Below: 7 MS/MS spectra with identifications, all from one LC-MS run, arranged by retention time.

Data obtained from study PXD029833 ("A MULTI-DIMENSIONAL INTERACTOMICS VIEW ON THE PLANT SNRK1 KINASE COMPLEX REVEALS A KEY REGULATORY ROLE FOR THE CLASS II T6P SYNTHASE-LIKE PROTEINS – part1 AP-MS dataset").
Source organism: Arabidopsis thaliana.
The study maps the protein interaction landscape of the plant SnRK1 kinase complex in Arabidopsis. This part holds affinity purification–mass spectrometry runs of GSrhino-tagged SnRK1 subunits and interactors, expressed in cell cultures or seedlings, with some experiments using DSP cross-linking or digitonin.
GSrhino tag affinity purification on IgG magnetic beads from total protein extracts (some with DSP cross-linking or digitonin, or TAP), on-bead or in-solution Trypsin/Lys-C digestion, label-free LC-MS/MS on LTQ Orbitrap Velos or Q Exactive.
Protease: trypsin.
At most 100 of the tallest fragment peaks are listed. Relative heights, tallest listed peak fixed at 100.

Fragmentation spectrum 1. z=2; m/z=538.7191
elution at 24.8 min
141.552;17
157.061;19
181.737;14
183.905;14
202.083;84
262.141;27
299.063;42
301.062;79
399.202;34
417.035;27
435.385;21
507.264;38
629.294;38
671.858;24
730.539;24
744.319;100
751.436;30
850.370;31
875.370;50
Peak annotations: {"744.319": "y6", "202.083": "b2", "875.370": "y7", "629.294": "y5", "399.202": "y3", "262.141": "y2"}
Sequences that fit:
1) SNMDTEHDK	99%
Bonds covered: 5 of 8

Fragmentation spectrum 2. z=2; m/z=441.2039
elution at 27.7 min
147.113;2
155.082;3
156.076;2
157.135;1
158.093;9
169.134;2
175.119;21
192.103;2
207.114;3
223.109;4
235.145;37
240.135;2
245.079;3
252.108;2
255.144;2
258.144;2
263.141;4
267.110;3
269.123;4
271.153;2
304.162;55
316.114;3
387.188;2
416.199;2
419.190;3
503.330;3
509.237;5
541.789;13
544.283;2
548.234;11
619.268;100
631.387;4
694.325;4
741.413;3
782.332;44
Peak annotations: {"619.268": "y5", "304.162": "y2", "782.332": "y6", "235.145": "a2", "175.119": "y1", "548.234": "y4", "158.093": "y1-NH3", "263.141": "b2", "245.079": "int(ED)", "419.190": "y3", "316.114": "int(AED)"}
Sequences that fit:
1) VYAEDER	99%
Bonds covered: 6 of 6

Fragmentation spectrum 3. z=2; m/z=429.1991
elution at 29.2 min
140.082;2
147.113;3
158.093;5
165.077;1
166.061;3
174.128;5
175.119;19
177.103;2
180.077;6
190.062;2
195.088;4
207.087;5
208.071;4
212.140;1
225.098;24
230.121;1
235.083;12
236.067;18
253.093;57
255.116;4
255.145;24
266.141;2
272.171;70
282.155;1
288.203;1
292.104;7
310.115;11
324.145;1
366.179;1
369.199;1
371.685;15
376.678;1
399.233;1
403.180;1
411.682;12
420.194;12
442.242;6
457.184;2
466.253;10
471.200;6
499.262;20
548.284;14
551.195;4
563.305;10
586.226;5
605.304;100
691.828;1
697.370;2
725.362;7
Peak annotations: {"605.304": "y5", "272.171": "y2", "253.093": "b2", "225.098": "a2", "255.145": "y2-NH3", "175.119": "y1", "371.685": "y6++", "548.284": "y4", "235.083": "b2-H2O", "420.194": "prec-H2O++", "310.115": "b3", "292.104": "b3-H2O", "471.200": "int(HGFE)", "586.226": "b5", "158.093": "y1-NH3", "195.088": "int(HG)", "457.184": "b4"}
Sequences that fit:
1) DHGFEPR	99%
Bonds covered: 6 of 6
Apparently also in the isolation window: RGLDGPEPPHGR (3+, m/z 429.89): y3 369.199, b4 442.242, y4 466.253, b5 499.262, y5 563.305, b7 725.362

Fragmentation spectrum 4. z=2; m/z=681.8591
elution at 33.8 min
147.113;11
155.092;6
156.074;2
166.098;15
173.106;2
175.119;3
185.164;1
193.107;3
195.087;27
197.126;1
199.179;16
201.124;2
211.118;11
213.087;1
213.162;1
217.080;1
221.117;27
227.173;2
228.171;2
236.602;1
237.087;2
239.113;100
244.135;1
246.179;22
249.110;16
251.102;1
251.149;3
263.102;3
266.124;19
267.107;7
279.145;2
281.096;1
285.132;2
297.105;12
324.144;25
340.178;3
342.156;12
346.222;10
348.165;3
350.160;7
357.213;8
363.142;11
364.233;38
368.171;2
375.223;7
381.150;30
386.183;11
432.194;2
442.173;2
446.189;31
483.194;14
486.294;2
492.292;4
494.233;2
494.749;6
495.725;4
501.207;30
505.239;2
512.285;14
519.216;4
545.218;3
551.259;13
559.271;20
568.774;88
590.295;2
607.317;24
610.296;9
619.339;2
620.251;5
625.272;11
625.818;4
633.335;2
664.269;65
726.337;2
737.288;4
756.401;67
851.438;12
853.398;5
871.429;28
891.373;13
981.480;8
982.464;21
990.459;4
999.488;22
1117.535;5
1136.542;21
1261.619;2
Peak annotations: {"239.113": "int(HE-CO)", "568.774": "y9++", "756.401": "y6", "364.233": "b3", "381.150": "int(HQD)", "871.429": "y7", "607.317": "b5", "999.488": "y8", "246.179": "y2", "982.464": "y8-NH3", "1136.542": "y9", "559.271": "b9++", "266.124": "int(HQ)", "199.179": "a2", "512.285": "y4", "851.438": "b7", "147.113": "y1", "346.222": "b3-H2O", "610.296": "int(PFHEV)", "357.213": "y3-H2O", "981.480": "y8-H2O", "375.223": "y3", "267.107": "int(HE)", "494.749": "b8++", "1117.535": "b9", "492.292": "b4", "251.149": "int(IH)", "494.233": "int(IHQD)", "590.295": "b5-NH3", "227.173": "b2", "285.132": "int(FH)", "228.171": "y2-H2O", "213.087": "int(DP)"}
Sequences that fit:
1) LIHQDPFHEVK	99%
Bonds covered: 8 of 10

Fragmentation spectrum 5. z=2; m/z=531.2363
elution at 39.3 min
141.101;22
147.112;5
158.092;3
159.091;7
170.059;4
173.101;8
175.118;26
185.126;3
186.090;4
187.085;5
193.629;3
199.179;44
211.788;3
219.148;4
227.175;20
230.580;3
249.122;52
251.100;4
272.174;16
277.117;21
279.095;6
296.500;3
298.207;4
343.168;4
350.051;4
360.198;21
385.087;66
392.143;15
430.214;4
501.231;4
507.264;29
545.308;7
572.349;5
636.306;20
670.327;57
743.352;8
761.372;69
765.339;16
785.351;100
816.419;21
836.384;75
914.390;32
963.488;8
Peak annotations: {"785.351": "y6", "670.327": "y5", "249.122": "a2", "914.390": "y7", "507.264": "y4", "175.118": "y1", "277.117": "b2", "360.198": "y3", "392.143": "b3", "279.095": "int(DY)", "251.100": "int(DY-CO)", "343.168": "y3-NH3", "158.092": "y1-NH3"}
Sequences that fit:
1) FEDYFANR	99%
Bonds covered: 6 of 7

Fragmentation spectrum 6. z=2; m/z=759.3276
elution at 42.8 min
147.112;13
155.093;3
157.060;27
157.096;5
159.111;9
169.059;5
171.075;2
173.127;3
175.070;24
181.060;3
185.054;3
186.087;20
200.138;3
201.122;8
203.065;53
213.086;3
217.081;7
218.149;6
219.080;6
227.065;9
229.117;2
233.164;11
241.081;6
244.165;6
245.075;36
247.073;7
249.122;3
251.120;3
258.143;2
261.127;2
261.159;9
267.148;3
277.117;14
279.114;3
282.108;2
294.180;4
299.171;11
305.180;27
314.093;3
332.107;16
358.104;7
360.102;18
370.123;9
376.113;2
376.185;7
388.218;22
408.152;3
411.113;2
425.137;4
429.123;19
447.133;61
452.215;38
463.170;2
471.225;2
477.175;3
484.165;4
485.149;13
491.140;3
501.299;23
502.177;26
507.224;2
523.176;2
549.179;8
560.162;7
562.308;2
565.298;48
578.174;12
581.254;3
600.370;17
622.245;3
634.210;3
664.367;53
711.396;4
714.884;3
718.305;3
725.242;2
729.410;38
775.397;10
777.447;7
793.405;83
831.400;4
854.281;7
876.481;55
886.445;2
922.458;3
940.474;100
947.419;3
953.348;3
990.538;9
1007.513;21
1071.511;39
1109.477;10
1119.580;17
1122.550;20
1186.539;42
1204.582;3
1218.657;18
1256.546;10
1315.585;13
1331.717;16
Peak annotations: {"940.474": "y8", "793.405": "y7", "447.133": "b4", "876.481": "y8-CH4SO", "664.367": "y6", "203.065": "b2", "565.298": "y5", "1186.539": "y10", "1071.511": "y9", "729.410": "y7-CH4SO", "452.215": "y4", "245.075": "int(DE)", "305.180": "y3", "175.070": "a2", "501.299": "y5-CH4SO", "388.218": "y4-CH4SO", "1007.513": "y9-CH4SO", "1122.550": "y10-CH4SO", "429.123": "b4-H2O", "360.102": "int(DED)", "600.370": "y6-CH4SO", "332.107": "b3", "277.117": "int(FE)", "1315.585": "y11", "147.112": "y1", "578.174": "b5", "775.397": "y7-H2O", "227.065": "int(DE-H2O)", "201.122": "y2-NH3", "560.162": "b5-H2O", "217.081": "int(DE-CO)", "247.073": "int(DM)", "854.281": "b7", "376.185": "int(FEV)", "358.104": "int(EDM-H2O)", "218.149": "y2", "219.080": "int(DM-CO)", "249.122": "int(FE-CO)", "279.114": "int(MF)", "953.348": "b8", "185.054": "b2-H2O", "314.093": "b3-H2O", "251.120": "int(MF-CO)", "922.458": "y8-H2O", "200.138": "y2-H2O", "491.140": "int(DEDM)", "229.117": "int(EV)", "725.242": "b6", "261.127": "int(IM[Oxidation])", "376.113": "int(EDM)", "507.224": "int(MFEV)"}
Sequences that fit:
1) SDEDMFEVIM[Oxidation]SAK	99%
Bonds covered: 11 of 12

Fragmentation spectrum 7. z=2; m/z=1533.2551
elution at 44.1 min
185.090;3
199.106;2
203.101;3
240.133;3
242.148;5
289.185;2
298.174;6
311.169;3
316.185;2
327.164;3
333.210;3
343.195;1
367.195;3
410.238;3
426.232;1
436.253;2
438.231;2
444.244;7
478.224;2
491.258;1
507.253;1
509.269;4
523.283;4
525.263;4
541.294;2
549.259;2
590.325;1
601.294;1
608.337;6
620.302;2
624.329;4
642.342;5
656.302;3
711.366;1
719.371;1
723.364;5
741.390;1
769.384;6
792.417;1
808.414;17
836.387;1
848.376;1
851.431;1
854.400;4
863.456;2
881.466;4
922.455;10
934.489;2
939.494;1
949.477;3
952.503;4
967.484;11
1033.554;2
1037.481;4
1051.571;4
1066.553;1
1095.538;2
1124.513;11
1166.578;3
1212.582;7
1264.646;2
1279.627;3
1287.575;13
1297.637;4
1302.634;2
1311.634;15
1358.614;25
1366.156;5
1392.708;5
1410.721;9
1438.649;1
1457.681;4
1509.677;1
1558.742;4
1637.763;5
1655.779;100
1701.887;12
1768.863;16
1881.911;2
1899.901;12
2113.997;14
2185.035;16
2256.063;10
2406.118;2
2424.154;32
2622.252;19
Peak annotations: {"1655.779": "y16", "2424.154": "y24", "1358.614": "y13", "2622.252": "y26", "808.414": "y8", "1768.863": "y17", "2185.035": "y21", "1311.634": "y26++", "2113.997": "y20", "1287.575": "y12", "1899.901": "y18", "1124.513": "y11", "922.455": "y9", "2256.063": "y22", "1410.721": "b14", "444.244": "b4", "1212.582": "y24++", "298.174": "b3-H2O", "1392.708": "b14-H2O", "1637.763": "y16-H2O", "242.148": "int(LQ)", "642.342": "b6", "523.283": "y5", "509.269": "int(PTPAAA)", "624.329": "y6", "1297.637": "b13", "1457.681": "y14", "1051.571": "b11", "525.263": "int(PAAAVD)", "952.503": "b10", "1037.481": "y10", "881.466": "b9", "410.238": "int(PAAAV)", "311.169": "int(PAAA)", "240.133": "int(PAA)", "367.195": "int(PTPA)", "203.101": "b2", "327.164": "int(QPT)", "185.090": "b2-H2O", "1279.627": "b13-H2O", "1302.634": "y26-H2O++", "438.231": "int(PTPAA)", "863.456": "b9-H2O", "934.489": "b10-H2O", "289.185": "y3", "541.294": "b5", "316.185": "b3", "1033.554": "b11-H2O", "199.106": "int(PT)", "436.253": "y4", "426.232": "b4-H2O", "711.366": "y7", "343.195": "int(TLQ)", "792.417": "b8-H2O"}
Sequences that fit:
1) TTLQPTPAAAVDMLPTVAYSDNPSTSFAAK	99%
Bonds covered: 24 of 29